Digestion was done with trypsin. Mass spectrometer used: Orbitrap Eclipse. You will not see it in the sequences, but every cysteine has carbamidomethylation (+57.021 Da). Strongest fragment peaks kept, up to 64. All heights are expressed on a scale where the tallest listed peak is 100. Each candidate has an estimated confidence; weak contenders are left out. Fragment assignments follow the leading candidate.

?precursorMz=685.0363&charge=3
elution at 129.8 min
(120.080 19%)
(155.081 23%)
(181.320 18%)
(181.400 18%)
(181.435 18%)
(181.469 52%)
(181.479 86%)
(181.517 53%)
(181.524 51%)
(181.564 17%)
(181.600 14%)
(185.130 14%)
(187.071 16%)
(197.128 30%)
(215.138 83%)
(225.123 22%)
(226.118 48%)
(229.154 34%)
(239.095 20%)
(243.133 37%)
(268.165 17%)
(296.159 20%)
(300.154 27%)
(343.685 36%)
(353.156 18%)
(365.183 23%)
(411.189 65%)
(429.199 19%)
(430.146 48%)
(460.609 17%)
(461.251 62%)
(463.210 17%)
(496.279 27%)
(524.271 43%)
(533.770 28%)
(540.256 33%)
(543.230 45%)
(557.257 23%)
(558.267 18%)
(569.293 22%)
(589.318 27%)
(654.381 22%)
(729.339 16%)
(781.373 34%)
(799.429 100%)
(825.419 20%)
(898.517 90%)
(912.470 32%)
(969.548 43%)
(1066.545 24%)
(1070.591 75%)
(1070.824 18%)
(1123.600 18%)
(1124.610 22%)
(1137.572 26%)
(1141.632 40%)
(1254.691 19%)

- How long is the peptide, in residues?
  It contains 19 residues.

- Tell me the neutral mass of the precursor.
  Applying (m/z − 1.00728) × 3 yields 2052.087 Da.

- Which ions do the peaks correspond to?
  y3 +WQK = 461.251, y4 +Q = 589.318, y5^2 +P = 343.685, y7 +VI = 898.517, y8 +A = 969.548, y9 +T = 1070.591, y10 +A = 1141.632, b2 +EI = 243.133, b4 +AD = 429.199, b9 = 912.470, y10-17 = 1124.610, y12-18^2 = 654.381, b2-18 = 225.123, b3-18 = 296.159, b4-18 = 411.189, b5-18 = 524.271, b8-18 = 781.373, b11-18 = 1066.545, b12-18 = 1137.572, a2 = 215.138, internal IA = 185.130, internal AD = 187.071, internal PQ = 226.118, internal IAD = 300.154, internal PQWQ = 540.256

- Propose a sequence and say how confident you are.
  EIADLGEALATAVIPQWQK
Estimated probability: 99%
Lower-ranked matches: none

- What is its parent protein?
  Alanine--tRNA ligase, cytoplasmic (AARS1, P49588), residues 794 to 812.

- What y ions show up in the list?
  y3, y4, y5, y7, y8, y9 and y10.

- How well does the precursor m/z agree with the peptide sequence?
  The calculated m/z is 685.0370, so the error is -1.0 ppm.